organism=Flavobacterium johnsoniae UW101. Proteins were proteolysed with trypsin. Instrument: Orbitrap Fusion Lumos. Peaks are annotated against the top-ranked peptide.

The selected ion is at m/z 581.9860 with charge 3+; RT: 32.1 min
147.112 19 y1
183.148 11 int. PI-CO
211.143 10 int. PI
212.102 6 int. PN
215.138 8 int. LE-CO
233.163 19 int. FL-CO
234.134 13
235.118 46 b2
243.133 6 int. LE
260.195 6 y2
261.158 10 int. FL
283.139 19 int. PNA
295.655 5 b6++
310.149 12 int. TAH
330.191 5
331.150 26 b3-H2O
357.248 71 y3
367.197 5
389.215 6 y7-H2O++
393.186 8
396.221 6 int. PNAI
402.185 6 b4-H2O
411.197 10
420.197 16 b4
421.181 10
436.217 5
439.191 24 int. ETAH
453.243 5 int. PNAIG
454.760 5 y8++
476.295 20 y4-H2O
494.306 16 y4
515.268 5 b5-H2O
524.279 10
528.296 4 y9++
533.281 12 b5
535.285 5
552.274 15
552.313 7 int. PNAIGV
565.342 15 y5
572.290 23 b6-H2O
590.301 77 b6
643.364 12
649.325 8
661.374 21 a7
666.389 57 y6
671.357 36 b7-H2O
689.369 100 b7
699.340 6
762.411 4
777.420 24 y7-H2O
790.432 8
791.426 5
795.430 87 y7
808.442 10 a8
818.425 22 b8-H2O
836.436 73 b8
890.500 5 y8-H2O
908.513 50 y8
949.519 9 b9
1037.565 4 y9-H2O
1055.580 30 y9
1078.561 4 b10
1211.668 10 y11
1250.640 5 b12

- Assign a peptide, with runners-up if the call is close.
  HPNAIGVFLETAHPIK (prob. 99%)

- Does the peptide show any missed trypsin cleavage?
  None.

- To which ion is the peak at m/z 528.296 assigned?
  Peak at m/z 528.296, assigned y9++: the last 9 residues (FLETAHPIK), charge 2+.

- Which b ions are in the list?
  b2, b4, b5, b6, b7, b8, b9, b10 and b12.

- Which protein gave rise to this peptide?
  Threonine synthase (Fjoh_2573, A5FGS5), residues 371 to 386.